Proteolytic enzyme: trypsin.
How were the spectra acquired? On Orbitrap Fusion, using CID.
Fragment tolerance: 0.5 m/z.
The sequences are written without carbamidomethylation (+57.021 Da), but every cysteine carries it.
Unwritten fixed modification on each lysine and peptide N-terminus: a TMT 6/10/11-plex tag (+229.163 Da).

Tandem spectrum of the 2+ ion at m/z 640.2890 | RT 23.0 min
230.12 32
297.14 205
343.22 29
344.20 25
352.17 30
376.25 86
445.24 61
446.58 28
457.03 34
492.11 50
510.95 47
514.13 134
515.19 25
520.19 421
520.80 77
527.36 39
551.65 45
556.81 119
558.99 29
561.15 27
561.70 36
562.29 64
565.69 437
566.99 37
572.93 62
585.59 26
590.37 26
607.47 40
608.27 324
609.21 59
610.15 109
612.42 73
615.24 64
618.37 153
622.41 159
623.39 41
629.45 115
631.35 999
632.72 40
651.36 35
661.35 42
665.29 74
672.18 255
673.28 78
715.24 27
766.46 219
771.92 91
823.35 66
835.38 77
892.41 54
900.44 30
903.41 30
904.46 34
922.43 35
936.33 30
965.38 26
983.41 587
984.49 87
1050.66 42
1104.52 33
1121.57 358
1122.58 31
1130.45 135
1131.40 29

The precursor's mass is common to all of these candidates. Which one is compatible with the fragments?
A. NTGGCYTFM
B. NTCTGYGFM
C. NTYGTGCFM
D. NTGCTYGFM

Select C (NTYGTGCFM).

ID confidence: 99%
Explained peaks:
- y2, 297.14
- b1, 344.20
- b2, 445.24
- y3, 457.03
- y4, 514.13
- y4 M+1, 515.19
- b3-H2O, 590.37
- b3, 608.27
- b3 M+1, 609.21
- y5, 615.24
- prec-H2O(2+), 631.35
- b4, 665.29
- y6, 672.18
- y6 M+1, 673.28
- b5, 766.46
- b6, 823.35
- y7, 835.38
- y8, 936.33
- b7-H2O, 965.38
- b7, 983.41
- b7 M+1, 984.49
- b8, 1130.45
- b8 M+1, 1131.40